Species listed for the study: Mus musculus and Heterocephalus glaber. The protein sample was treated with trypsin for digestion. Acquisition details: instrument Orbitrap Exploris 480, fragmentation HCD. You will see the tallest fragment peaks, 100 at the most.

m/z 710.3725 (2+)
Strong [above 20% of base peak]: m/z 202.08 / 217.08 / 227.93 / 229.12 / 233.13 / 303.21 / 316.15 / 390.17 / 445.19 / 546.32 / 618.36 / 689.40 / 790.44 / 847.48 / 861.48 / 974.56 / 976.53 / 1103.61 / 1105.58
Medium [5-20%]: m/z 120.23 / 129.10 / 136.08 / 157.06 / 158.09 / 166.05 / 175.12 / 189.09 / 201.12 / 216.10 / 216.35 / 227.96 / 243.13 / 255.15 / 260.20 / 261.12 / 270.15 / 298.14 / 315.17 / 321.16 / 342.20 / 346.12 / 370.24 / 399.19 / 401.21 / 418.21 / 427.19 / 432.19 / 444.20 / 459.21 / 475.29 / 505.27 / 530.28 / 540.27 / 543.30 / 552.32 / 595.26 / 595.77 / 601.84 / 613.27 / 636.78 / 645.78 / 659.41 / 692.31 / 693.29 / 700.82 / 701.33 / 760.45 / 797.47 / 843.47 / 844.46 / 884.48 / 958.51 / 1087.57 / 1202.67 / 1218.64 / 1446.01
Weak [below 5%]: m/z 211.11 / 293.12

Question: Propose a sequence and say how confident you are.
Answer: SNIEESTIASQKI
Posterior probability: 0.99

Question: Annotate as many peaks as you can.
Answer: b2 = 202.08; y10 = 1105.58; y8 = 847.48; y9 = 976.53; y5 = 546.32; y4 = 475.29; b3 = 315.17; b4-NH3 = 427.19; y2 = 260.20; y11 = 1218.64; y9-H2O = 958.51; y10-H2O = 1087.57; y6 = 659.41; int. IEES = 459.21; int. EES = 346.12; y7 = 760.45; b3-NH3 = 298.14; b4 = 444.20; y3-H2O = 370.24

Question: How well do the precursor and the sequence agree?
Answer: Since the calculated m/z is 710.3699, the error works out to +3.6 ppm.

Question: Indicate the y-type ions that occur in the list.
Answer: y2, y4, y5, y6, y7, y8, y9, y10 and y11.

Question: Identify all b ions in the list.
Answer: b2, b3 and b4.